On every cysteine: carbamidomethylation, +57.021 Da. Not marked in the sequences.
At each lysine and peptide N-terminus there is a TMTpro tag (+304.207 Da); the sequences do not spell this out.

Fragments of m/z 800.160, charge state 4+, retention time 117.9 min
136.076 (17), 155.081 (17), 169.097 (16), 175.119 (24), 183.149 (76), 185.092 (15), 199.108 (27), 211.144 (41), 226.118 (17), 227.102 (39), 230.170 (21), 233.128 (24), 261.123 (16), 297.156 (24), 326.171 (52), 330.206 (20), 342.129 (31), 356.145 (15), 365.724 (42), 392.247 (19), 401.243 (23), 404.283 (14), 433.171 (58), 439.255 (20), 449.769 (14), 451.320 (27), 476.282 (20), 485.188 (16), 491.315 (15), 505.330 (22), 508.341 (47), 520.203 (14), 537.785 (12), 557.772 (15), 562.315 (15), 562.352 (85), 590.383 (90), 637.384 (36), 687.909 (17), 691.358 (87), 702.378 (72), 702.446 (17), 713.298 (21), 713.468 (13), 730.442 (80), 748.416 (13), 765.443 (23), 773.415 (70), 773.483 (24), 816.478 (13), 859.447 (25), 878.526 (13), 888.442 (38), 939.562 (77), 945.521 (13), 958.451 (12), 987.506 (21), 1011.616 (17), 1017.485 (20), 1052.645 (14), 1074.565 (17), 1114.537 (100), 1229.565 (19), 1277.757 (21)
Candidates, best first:
  SLGPAAPIIDSPYGDPIDPEDAPESITR	0.90
Modifications: only the fixed ones
Elemental formula: C135[13C]7H222N32[15N]2O49
Theoretical neutral mass: 3196.6100 Da
Bond coverage: 13 of 27
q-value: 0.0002
Protein: Cleavage stimulation factor subunit 2 tau variant (CSTF2T, Q9H0L4)
Protein positions: 103-130
Species: Homo sapiens
Measured neutral mass: 3196.611 Da
Order not fixed by the main ion series: P4-A5, A6-I8, I9-I17, P23-E24, S25-T27
Explained peaks:
136.076 17 imm Y
155.081 17 none
169.097 16 none
175.119 24 y(1)
183.149 76 none
185.092 15 none
199.108 27 none
211.144 41 none
226.118 17 internal-GPA
227.102 39 none
230.170 21 none
233.128 24 none
261.123 16 none
297.156 24 internal-GPAA
326.171 52 internal-DPI
330.206 20 none
342.129 31 internal-DPE
356.145 15 none
365.724 42 none
392.247 19 b(1)
401.243 23 none
404.283 14 none
433.171 58 internal-PYGD
439.255 20 internal-PIID
449.769 14 none
451.320 27 none
476.282 20 y(4)
485.188 16 none
491.315 15 none
505.330 22 b(2)
508.341 47 none
520.203 14 none
537.785 12 none
557.772 15 y(10)++
562.315 15 none
562.352 85 b(3)
590.383 90 none
637.384 36 none
687.909 17 none
691.358 87 none
702.378 72 y(6)
702.446 17 a(5)
713.298 21 none
713.468 13 none
730.442 80 b(5)
748.416 13 none
765.443 23 none
773.415 70 y(7)
773.483 24 none
816.478 13 none
859.447 25 none
878.526 13 none
888.442 38 y(8)
939.562 77 none
945.521 13 none
958.451 12 none
987.506 21 none
1011.616 17 b(8)
1017.485 20 y(9)
1052.645 14 none
1074.565 17 none
1114.537 100 y(10)
1229.565 19 y(11)
1277.757 21 none
Another precursor seems to contribute: VSVPEEELDAM(+15.99)LQEGK, charge 3, m/z 800.09; its peaks: 451.32 = y(1), 491.32 = b(2), 508.34 = y(2), 590.38 = b(3), 637.38 = y(3), 765.44 = y(4), 816.48 = b(5), 878.53 = y(5), 945.52 = b(6), 1074.57 = b(7)

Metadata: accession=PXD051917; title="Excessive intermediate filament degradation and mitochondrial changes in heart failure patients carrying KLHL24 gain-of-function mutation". Taxon: Homo sapiens. Cleavage enzyme: trypsin. Fragment spectra were generated by HCD and measured on Orbitrap Exploris 480.